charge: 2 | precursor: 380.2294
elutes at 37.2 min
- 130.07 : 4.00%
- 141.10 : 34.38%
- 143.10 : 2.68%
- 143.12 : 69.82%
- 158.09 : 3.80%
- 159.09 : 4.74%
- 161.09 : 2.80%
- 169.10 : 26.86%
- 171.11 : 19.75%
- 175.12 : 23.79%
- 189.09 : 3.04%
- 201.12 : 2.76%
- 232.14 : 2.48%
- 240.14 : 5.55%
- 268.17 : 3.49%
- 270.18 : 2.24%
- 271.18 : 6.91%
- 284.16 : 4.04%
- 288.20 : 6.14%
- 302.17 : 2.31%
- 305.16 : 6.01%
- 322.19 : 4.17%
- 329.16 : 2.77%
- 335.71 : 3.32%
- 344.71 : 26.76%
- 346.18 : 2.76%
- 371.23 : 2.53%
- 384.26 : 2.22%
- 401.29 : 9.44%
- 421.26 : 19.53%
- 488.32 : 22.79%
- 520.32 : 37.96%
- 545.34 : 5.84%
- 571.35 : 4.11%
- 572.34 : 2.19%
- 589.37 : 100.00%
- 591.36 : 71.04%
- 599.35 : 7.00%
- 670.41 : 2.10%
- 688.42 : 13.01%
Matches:
1) APAVVFR [0.99]
Modified residues: none
Chemical formula: C36H58N10O8
Theoretical neutral mass: 758.4439 Da
Precursor error: +0.4 ppm
Intensity explained: 64%
Backbone bonds with an ion: 6 of 6
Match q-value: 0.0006
Species: Homo sapiens
Neutral mass: 758.444 Da
Termini: one end was not made by the enzyme
Residues whose order the peaks leave open: none
Matched peaks:
175.12: y1 +R
322.19: y2 +F
421.26: y3 +V
520.32: y4 +V
591.36: y5 +A
688.42: y6 +P
344.71: y6 2+
169.10: b2 +AP
240.14: b3 +A
158.09: y1-NH3
305.16: y2-NH3
141.10: a2
143.12: internal AV-CO
171.11: internal AV
268.17: internal PAV
270.18: internal AVV

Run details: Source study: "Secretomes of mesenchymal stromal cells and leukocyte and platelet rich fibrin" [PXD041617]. Organism: Homo sapiens. The sample: material: L-PRF conditioned medium; extract: conditioned medium, 3 kDa ultrafiltration. The proteins had been digested by trypsin. The peptide ions were fragmented by HCD; the mass spectrometer was LTQ Orbitrap Elite.